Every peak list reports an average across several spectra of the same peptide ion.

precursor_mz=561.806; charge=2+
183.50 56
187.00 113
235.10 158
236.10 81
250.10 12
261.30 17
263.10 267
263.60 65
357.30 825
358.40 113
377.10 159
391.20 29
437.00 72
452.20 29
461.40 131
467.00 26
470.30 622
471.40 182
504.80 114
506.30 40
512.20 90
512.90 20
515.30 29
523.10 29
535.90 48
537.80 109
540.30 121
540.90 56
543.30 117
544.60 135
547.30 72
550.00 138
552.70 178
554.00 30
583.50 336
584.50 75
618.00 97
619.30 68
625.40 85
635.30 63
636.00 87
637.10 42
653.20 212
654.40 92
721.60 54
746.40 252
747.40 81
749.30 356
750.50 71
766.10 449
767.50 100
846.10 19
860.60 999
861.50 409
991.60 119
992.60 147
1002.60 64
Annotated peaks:
  235.10 a2
  263.10 b2
  357.30 y3
  358.40 y3 M+1
  377.10 b3
  470.30 y4
  471.40 y4 M+1
  512.20 a4
  523.10 b4-NH3
  540.30 b4
  552.70 p-H2O 2+
  583.50 y5
  584.50 y5 M+1
  635.30 b5-H2O
  653.20 b5
  746.40 y6
  747.40 y6 M+1
  749.30 b6-NH3
  766.10 b6
  860.60 y7
  861.50 y7 M+1
  991.60 y8
Peptide matches:
  MMNYLLPLK [very high]
Mods: none
Matched intensity: 71%
Bonds covered: 6 of 8
From protein: Phosphoenolpyruvate carboxykinase (ATP) (pckA, P22259)
Position in protein: 218-226
Protein's organism: Escherichia coli
Order not shown by the fragments: P7-K9

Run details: The analysed material came from Escherichia coli. Spectra were acquired by CID fragmentation. Expect fragment mass errors of up to 0.5 m/z.